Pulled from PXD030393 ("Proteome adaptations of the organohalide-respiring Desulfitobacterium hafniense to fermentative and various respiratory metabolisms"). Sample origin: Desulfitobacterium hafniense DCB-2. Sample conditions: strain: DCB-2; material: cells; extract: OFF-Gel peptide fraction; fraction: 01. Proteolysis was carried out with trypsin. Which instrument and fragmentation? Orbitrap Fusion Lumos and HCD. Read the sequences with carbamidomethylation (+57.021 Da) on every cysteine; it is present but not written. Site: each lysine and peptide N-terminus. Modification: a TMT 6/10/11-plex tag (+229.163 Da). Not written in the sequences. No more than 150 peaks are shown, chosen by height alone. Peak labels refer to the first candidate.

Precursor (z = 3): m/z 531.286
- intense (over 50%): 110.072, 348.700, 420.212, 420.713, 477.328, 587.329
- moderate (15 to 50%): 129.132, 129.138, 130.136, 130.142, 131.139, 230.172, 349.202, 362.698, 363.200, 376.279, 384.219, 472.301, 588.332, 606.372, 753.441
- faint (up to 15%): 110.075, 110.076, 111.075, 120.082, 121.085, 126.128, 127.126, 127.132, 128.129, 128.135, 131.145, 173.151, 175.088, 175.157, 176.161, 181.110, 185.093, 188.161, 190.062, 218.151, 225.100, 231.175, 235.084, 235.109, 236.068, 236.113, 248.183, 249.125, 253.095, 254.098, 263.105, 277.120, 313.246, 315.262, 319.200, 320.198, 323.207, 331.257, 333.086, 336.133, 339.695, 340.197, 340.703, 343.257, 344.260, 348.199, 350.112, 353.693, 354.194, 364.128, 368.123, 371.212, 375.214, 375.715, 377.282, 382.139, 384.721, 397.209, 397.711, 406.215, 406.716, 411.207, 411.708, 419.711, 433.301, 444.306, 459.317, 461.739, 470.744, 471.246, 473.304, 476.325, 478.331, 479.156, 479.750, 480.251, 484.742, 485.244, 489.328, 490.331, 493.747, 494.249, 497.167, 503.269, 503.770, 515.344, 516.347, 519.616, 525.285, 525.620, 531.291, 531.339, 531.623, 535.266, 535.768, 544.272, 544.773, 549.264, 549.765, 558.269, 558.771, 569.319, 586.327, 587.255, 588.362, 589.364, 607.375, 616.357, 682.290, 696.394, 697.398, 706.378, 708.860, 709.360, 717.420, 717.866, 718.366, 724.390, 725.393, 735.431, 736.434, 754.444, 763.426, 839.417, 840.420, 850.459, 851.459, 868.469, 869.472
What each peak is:
y1 +K	376.28
y2 +T	477.33
y3 +E	606.37
y4 +F	753.44
y5 +D	868.47
y6^2+ +H	503.27
b1 +I	343.26
b2 +E	472.30
b3 +D	587.33
b4 +H	724.39
b4^2+	362.70
b5 +D	839.42
b5^2+	420.21
b6^2+ +F	493.75
b7^2+ +E	558.27
y2-H2O	459.32
y3-H2O	588.36
y4-H2O	735.43
y5-H2O	850.46
b3-H2O	569.32
b4-H2O	706.38
b4-H2O^2+	353.69
b5-H2O^2+	411.21
b6-H2O^2+	484.74
b7-H2O^2+	549.26
a1	315.26
a2	444.31
a4	696.39
precursor-H2O^3+	525.29
precursor^3+	531.29
DH-CO internal	225.10
DF-CO internal	235.11
FE-CO internal	249.13
DH internal	253.10
DF internal	263.11
FE internal	277.12
EDH-H2O internal	364.13
DHD internal	368.12
EDH internal	382.14
EDHD internal	497.17
immonium H	110.07
immonium F	120.08
intact tag	230.17
reporter	126.13
reporter	127.13
reporter	127.13
reporter	128.13
reporter	128.14
reporter	129.13
reporter	129.14
reporter	130.14
reporter	130.14
reporter	131.14
reporter	131.15
immonium H M+1	111.08
immonium F M+1	121.09
intact tag M+1	231.18
DF-CO internal M+1	236.11
DH internal M+1	254.10
b1 M+1	344.26
b4-H2O^2+ M+1	354.19
b4^2+ M+1	363.20
y1 M+1	377.28
b5-H2O^2+ M+1	411.71
b5^2+ M+1	420.71
b2 M+1	473.30
y2 M+1	478.33
b6-H2O^2+ M+1	485.24
b6^2+ M+1	494.25
y6^2+ M+1	503.77
b7-H2O^2+ M+1	549.77
b7^2+ M+1	558.77
b3 M+1	588.33
y3-H2O M+1	589.36
y3 M+1	607.38
a4 M+1	697.40
b4 M+1	725.39
y4-H2O M+1	736.43
y4 M+1	754.44
b5 M+1	840.42
y5-H2O M+1	851.46
y5 M+1	869.47
Shortlist:
- IEDHDFETK, 99%
Modified residues: only the fixed ones
Formula: C65[13C]8H112N14[15N]2O23
Explained intensity: 80%
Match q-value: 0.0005
Protein: Translation initiation factor IF-3 (infC, B8FZK0)
Protein positions: 121-129
Measured neutral mass: 1590.836 Da